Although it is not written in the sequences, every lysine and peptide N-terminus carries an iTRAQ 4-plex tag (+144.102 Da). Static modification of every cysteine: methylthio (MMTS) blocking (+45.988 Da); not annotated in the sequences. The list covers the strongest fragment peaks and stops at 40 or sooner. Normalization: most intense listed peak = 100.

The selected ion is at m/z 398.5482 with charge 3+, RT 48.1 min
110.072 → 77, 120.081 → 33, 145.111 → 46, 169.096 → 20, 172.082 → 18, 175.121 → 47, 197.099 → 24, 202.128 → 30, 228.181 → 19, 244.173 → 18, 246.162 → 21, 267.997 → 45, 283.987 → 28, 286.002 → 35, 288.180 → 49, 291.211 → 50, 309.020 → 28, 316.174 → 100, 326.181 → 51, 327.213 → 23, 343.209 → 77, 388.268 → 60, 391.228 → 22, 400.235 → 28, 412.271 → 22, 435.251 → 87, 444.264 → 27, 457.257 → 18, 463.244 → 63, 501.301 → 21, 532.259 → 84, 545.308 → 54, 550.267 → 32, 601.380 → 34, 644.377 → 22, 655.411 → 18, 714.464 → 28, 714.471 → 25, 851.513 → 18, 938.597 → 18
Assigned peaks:
y1	175.121
y3	343.209
y4	444.264
y5	545.308
y6	644.377
b1	202.128
b2	316.174
b3	463.244
b4	550.267
y3-NH3	326.181
b4-H2O	532.259
a2	288.180
a3	435.251
internal-PA	169.096
immonium F	120.081
whole tag	145.111
Proposed sequence: GNFSVTTPAR
Certainty: 99%
Next best: none in contention
Elemental formula: C49[13C]3H84N15[15N]O16
Monoisotopic mass: 1192.6322 Da
Precursor mass error: -7.9 ppm
Observed mass: 1192.623 Da

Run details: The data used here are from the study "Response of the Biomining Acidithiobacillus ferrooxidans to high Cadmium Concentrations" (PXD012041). Taxon: Acidithiobacillus ferrooxidans ATCC 53993. Experimental condition: strain: ATCC 53993; material: cells; itraq mix: control (114), adapted to 100 mM CdSO4 (115), 60 min shock in 75 mM CdSO4 (116). Protein cleavage by trypsin. Instrument for these spectra: TripleTOF 5600.